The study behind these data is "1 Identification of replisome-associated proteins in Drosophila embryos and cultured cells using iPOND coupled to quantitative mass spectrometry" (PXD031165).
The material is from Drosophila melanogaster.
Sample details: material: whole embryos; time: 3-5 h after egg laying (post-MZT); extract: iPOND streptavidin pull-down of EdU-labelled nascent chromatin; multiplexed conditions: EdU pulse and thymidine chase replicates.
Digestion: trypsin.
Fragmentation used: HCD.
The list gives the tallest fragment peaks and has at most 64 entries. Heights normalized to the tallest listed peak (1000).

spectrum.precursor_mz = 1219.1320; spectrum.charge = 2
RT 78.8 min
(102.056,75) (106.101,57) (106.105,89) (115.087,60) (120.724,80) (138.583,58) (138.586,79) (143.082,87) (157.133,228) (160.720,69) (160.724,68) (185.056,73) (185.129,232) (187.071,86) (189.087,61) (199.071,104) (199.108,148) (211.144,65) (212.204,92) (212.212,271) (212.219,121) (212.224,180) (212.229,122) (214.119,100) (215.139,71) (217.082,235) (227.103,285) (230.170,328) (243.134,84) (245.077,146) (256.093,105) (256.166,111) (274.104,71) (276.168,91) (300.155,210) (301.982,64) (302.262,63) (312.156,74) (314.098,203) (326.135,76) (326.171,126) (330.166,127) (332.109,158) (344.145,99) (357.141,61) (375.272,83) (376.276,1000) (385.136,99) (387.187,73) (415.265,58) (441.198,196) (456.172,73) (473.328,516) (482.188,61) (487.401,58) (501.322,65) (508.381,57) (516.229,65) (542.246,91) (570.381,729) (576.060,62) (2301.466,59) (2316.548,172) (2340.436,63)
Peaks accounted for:
E immonium	102.056
a2	157.133
b2	185.129
internal AAA	214.119
tag ion	230.170
internal ADS-H2O	256.093
internal IAA	256.166
internal ADS	274.104
b3	300.155
internal SEI-H2O	312.156
internal DSE-H2O	314.098
internal EVD-H2O	326.135
internal PEV	326.171
internal SEI	330.166
internal DSE	332.109
internal EVD	344.145
y1	376.276
b4	387.187
internal PEVD	441.198
y2	473.328
b5	516.229
y3	570.381
Proposed sequence: LADSEIAAALDEPEVDEVPPK[+229.1629] [more likely than not, 80%]; alternatively anything else [less likely, 20%]
Neutral mass: 2436.249 Da